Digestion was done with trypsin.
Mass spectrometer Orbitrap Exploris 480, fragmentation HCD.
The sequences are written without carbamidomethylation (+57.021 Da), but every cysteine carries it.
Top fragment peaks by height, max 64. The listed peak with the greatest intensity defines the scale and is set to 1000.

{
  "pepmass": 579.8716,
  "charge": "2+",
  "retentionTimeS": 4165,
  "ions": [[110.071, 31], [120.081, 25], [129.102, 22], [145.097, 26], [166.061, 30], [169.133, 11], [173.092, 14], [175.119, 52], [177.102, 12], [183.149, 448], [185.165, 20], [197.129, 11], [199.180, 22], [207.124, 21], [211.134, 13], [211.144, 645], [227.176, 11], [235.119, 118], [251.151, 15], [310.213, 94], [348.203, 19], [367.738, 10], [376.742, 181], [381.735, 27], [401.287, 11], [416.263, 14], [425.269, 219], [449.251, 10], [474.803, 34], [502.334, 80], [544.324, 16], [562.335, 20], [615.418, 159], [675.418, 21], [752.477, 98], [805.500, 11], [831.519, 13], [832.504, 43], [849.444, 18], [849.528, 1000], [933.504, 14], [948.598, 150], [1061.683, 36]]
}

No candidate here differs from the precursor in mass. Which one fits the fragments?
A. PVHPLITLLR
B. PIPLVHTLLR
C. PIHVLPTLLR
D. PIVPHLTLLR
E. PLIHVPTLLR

D, i.e. PIVPHLTLLR. Matched ions (b and y): 7 for A, 7 for B, 8 for C, 14 for D and 7 for E.

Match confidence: 99%
Peak assignments:
110.07: imm(H)
169.13: VP-CO internal
175.12: y1
183.15: a2
197.13: VP internal
199.18: LL-CO internal
207.12: PH-CO internal
211.14: b2
227.18: LL internal
235.12: PH internal
251.15: HL internal
310.21: b3
348.20: PHL internal
367.74: y6-H2O++
376.74: y6++
401.29: y3
416.26: y7-H2O++
425.27: y7++
449.25: PHLT internal
474.80: y8++
502.33: y4
544.32: b5
562.34: PHLTL internal
615.42: y5
675.42: PHLTLL internal
752.48: y6
831.52: y7-H2O
832.50: y7-NH3
849.53: y7
948.60: y8
1061.68: y9